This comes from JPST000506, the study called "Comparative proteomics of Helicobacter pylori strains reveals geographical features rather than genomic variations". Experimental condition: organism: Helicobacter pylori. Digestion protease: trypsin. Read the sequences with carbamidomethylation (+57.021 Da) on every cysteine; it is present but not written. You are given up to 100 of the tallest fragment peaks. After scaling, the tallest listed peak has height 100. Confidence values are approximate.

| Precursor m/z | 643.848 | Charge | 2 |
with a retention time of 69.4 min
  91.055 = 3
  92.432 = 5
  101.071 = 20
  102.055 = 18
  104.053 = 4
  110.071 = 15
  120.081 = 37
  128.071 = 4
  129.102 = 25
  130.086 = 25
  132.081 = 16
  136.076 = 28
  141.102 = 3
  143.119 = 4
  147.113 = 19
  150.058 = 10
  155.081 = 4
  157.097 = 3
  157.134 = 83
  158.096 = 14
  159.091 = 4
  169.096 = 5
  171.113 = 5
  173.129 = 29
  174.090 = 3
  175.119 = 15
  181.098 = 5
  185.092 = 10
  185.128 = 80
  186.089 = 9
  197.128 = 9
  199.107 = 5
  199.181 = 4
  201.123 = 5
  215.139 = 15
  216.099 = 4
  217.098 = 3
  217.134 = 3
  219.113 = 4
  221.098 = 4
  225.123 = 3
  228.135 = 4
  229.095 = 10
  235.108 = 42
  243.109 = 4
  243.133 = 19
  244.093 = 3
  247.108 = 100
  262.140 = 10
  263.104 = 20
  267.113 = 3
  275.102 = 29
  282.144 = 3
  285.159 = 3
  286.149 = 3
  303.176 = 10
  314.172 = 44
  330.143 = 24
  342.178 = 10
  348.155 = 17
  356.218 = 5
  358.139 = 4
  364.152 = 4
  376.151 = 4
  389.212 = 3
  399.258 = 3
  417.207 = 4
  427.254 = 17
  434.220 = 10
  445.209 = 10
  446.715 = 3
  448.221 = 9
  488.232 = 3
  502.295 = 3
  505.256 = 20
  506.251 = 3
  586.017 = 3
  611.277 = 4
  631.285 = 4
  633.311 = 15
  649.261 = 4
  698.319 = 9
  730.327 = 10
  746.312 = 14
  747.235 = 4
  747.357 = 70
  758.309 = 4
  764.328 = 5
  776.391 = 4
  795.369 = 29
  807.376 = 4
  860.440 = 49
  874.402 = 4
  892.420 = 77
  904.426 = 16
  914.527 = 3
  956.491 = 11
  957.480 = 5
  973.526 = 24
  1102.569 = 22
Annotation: 175.119 is y1 +R; 303.176 is y2 +Q; 434.220 is y3 +M; 505.256 is y4 +A; 633.311 is y5 +Q; 747.357 is y6 +N; 860.440 is y7 +I; 973.526 is y8 +L; 1102.569 is y9 +E; 185.128 is b2 +AL; 314.172 is b3 +E; 427.254 is b4 +L; 286.149 is y2-NH3; 488.232 is y4-NH3; 730.327 is y6-NH3; 956.491 is y8-NH3; 157.134 is a2; 399.258 is a4; 356.218 is int(LEL); 101.071 is immonium Q; 102.055 is immonium E; 104.053 is immonium M
Proposed sequence: ALELINQAMQR
P(correct): 99%
Alternatives: -
PTMs: none
Share of listed intensity explained: 38%
Stretches of unproven order: A1-L2